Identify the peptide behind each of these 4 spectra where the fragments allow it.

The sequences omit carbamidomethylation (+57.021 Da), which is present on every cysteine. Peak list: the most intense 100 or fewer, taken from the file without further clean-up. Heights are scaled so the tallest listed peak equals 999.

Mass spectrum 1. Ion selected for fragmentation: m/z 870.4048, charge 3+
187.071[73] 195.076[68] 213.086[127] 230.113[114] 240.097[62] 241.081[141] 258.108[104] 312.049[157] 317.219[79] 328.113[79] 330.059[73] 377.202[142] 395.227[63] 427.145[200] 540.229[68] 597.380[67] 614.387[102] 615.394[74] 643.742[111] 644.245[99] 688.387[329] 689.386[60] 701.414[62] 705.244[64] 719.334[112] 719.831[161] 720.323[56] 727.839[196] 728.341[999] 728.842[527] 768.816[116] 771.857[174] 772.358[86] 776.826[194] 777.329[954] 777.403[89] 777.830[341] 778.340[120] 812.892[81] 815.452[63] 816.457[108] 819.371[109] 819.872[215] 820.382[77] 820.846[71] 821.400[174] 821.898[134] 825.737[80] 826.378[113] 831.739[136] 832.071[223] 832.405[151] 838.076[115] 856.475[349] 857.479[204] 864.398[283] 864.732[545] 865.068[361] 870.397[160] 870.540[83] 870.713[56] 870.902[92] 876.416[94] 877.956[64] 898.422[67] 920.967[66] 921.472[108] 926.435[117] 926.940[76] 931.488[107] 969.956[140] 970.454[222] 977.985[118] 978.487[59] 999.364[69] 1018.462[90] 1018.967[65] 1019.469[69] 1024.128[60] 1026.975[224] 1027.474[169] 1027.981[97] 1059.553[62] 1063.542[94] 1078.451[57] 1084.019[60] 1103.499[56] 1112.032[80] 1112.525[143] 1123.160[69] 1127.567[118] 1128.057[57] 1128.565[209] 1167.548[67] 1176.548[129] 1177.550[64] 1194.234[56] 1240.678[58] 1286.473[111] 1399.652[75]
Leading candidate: unassigned

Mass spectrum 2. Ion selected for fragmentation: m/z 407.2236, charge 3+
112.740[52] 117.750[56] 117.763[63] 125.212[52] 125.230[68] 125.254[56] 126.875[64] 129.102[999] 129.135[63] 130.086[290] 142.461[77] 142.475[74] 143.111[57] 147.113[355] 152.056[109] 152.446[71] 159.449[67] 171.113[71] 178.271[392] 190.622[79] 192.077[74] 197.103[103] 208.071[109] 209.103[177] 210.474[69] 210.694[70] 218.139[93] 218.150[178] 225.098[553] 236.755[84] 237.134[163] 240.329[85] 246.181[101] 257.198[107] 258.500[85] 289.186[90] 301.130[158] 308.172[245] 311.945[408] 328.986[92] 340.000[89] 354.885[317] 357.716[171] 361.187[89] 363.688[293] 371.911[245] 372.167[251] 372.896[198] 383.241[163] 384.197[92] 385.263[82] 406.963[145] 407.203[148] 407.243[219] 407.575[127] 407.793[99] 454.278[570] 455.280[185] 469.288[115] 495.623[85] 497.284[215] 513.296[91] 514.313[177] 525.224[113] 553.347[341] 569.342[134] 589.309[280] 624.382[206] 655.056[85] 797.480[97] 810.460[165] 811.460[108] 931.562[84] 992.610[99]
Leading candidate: KKS[Phospho]ATAVAHVK [medium, 70%] or KKSAT[Phospho]AVAHVK [very low, 25%]
Fragment assignments (top candidate): 129.10 is b2++, 454.28 is y4+, 147.11 is y1+, 553.35 is y5+, 130.09 is y1-NH3+, 308.17 is internal-VAH, 407.24 is internal-VAHV, 624.38 is y6+, 455.28 is y4+ 13C, 383.24 is y3+, 569.34 is b6-H3PO4+, 257.20 is b2+, 246.18 is y2+

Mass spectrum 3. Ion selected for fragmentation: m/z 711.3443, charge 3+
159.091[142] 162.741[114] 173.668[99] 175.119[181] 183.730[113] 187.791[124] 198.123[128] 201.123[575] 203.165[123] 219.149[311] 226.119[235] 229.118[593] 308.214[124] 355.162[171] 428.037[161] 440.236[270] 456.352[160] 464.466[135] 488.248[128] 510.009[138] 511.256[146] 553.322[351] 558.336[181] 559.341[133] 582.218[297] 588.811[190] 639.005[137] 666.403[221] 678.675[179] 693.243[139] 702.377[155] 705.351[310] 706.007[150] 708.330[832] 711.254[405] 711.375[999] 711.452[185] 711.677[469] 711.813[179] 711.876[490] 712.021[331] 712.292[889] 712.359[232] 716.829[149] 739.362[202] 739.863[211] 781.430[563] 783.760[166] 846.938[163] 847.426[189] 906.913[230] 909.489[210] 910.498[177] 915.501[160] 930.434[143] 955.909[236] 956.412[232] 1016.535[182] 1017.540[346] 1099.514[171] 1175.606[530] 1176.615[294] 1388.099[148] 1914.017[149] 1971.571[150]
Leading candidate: DLLSKS[Phospho]PSEWQDIIHQR [medium, 80%] or DLLSKSPS[Phospho]EWQDIIHQR [very low, 20%]
Fragment assignments (top candidate): 229.12 is b2+, 201.12 is a2+, 781.43 is y6+, 553.32 is y4+, 440.24 is y3+, 906.91 is b15-NH3++, 666.40 is y5+, 739.86 is y12-H3PO4++ 13C, 909.49 is y7+, 739.36 is y12-H3PO4++, 175.12 is y1+, 910.50 is y7+ 13C, 159.09 is imm(W)

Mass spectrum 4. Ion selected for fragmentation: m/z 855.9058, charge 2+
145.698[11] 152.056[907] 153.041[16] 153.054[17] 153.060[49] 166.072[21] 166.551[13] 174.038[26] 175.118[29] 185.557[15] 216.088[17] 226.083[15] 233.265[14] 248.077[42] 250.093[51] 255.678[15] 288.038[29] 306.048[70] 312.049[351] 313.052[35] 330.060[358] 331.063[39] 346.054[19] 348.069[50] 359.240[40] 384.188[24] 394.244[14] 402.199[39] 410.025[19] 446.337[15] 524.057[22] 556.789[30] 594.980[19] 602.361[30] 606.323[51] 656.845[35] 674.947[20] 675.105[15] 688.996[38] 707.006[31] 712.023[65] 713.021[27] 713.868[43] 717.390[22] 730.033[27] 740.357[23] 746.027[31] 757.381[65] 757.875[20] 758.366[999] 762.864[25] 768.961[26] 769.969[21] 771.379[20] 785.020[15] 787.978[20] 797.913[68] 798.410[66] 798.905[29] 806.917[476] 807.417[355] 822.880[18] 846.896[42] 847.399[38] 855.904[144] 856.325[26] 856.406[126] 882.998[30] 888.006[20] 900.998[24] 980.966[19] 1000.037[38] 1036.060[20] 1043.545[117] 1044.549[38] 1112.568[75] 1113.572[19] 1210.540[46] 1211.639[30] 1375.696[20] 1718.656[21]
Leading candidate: VSNTVS[Phospho]PTQDKDAIR [high, 99%]
Explained intensity: 33%; Bonds covered: 8 of 14
Fragment assignments: 806.92 is p-H3PO4++, 807.42 is p-H3PO4++ 13C, 855.90 is p++, 856.41 is p++ 13C, 1043.55 is y9+, 1112.57 is y10-H3PO4+, 757.38 is y14-H3PO4++, 606.32 is y11-H3PO4++, 1210.54 is y10+, 713.87 is y13-H3PO4++, 846.90 is p-H2O++, 359.24 is y3+, 402.20 is b4+, 1044.55 is y9+ 13C, 847.40 is p-H2O++ 13C, 656.85 is y12-H3PO4++, 556.79 is y10-H3PO4++, 602.36 is y5+, 1211.64 is y11-H3PO4+, 175.12 is y1+, 762.86 is y13++, 384.19 is b4-H2O+, 717.39 is y6+, 757.88 is y14-H3PO4++ 13C, 1113.57 is y10-H3PO4+ 13C

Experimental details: The study covers Saccharomyces cerevisiae and Homo sapiens. Instrument of acquisition: Orbitrap Fusion Lumos.